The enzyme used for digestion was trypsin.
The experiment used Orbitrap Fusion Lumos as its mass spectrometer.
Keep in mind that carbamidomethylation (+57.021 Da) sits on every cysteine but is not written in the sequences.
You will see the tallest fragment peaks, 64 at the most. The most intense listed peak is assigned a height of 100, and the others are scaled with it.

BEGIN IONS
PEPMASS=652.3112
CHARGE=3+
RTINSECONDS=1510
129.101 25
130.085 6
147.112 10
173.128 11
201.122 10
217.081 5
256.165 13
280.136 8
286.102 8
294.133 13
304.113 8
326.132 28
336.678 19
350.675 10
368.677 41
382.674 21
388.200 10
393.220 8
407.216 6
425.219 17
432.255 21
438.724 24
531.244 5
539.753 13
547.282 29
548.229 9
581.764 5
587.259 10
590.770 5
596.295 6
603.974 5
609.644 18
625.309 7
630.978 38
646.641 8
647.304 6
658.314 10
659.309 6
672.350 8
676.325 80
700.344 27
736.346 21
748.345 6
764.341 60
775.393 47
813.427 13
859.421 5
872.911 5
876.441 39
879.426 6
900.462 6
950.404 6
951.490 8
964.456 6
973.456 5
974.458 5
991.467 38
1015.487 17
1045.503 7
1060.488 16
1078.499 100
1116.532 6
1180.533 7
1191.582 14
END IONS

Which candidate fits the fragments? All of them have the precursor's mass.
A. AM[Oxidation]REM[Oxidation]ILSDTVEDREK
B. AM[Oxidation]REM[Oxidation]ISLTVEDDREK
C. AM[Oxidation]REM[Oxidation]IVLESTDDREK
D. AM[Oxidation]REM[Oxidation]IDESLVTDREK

Select A (AM[Oxidation]REM[Oxidation]ILSDTVEDREK). Match counts for b and y ions: 19 for A, 11 for B, 9 for C and 9 for D.

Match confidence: 99%
Peak identities:
129.101: y1-H2O
130.085: y1-NH3
147.112: y1
173.128: int LS-CO
201.122: int LS
217.081: int DT
286.102: int SDT-H2O
304.113: int SDT
326.132: b5++
382.674: b6++
388.200: y6++
432.255: y3
438.724: y7++
531.244: b9-H2O++
539.753: y9++
547.282: y4
581.764: b10-H2O++
587.259: b5-CH4SO
590.770: b10++
596.295: y10++
630.978: precursor-CH4SO+++
646.641: precursor-NH3+++
658.314: y5-H2O
676.325: y5
700.344: b6-CH4SO
736.346: a6
764.341: b6
775.393: y6
813.427: b7-CH4SO
859.421: b7-H2O
876.441: y7
900.462: b8-CH4SO
964.456: b8
973.456: y8-H2O
974.458: y8-H2O 13C
991.467: y8
1015.487: b9-CH4SO
1060.488: y9-H2O
1078.499: y9
1116.532: b10-CH4SO
1180.533: b10
1191.582: y10